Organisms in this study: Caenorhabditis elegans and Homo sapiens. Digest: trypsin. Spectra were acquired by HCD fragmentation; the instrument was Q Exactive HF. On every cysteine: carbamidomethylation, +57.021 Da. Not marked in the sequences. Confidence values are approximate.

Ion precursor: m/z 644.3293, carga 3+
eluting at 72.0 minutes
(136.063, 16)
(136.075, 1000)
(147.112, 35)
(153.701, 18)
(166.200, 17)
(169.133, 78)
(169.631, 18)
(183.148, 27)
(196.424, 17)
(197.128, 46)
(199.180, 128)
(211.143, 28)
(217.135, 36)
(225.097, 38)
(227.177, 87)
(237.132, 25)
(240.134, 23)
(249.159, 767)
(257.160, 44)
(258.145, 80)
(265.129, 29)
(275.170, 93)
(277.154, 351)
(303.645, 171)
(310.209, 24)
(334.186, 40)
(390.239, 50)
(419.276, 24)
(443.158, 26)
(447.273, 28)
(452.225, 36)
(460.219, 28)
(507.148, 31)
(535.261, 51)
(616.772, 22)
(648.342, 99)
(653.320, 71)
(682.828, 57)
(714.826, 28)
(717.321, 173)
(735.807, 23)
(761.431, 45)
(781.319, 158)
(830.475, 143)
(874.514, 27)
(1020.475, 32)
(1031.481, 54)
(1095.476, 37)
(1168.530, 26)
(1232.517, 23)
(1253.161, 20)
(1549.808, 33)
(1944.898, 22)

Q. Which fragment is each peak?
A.
m/z 147.112: y1
m/z 275.170: y2
m/z 781.319: y6
m/z 1095.476: y9
m/z 616.772: y10++
m/z 714.826: y12++
m/z 277.154: b2
m/z 390.239: b3
m/z 257.160: y2-H2O
m/z 258.145: y2-NH3
m/z 717.321: y6-CH4SO
m/z 1031.481: y9-CH4SO
m/z 1168.530: y10-CH4SO
m/z 682.828: y12-CH4SO++
m/z 249.159: a2
m/z 169.133: int PV-CO
m/z 183.148: int LP-CO
m/z 197.128: int PV
m/z 199.180: int LI-CO
m/z 211.143: int LP
m/z 225.097: int HS
m/z 227.177: int LI
m/z 237.132: int VH
m/z 310.209: int LPV
m/z 334.186: int PVH
m/z 447.273: int LPVH
m/z 452.225: int HSNI
m/z 535.261: int PVHSN
m/z 648.342: int PVHSNI
m/z 136.075: Y immonium

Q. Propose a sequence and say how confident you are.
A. YLILPVHSNIPM[+15.9949]M[+15.9949]DQK (confidence 99%)

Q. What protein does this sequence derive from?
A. ATP-dependent RNA helicase DHX30 (DHX30, Q7L2E3, Homo sapiens), residues 699 to 714.

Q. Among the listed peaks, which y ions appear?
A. y1, y2, y6, y9, y10 and y12.